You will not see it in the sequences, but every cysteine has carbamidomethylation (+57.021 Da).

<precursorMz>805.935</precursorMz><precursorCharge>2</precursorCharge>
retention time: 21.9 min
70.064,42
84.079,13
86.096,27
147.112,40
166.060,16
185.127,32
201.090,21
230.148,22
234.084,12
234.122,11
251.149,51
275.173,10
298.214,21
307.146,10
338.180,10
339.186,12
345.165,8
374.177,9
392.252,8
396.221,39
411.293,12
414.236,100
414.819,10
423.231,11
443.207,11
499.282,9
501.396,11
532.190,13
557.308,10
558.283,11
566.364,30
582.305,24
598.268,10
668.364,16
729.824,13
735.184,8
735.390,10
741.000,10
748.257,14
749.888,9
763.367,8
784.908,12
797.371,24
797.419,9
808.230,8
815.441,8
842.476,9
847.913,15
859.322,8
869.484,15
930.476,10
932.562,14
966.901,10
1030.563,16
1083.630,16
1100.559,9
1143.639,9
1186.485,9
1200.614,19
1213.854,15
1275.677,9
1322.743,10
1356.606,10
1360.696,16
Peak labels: 147.112 = y1 | 275.173 = y2 | 930.476 = y8 | 1360.696 = y12 | 251.149 = b2 | 338.180 = b3 | 582.305 = b5 | 797.419 = precursor-17(2+) | 84.079 = Imm-K-17 | 86.096 = Imm-L/I
Call: LHSMIVDLDNVVQK
Confidence: fairly high, 90%
Not ruled out: nothing close
Formula: C70H119N19O22S; Calculated monoisotopic mass: 1609.8498 Da; Explained intensity: 20%; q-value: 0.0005; Measured neutral mass: 1609.855 Da

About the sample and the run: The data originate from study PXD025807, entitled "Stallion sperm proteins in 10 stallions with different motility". Source species: Equus caballus. Sample details: material: spermatozoa; method: reversed-phase UHPLC, positive ESI, Q-TOF, auto MS/MS, label-free. The proteins underwent trypsin digestion. Fragmentation type: CID.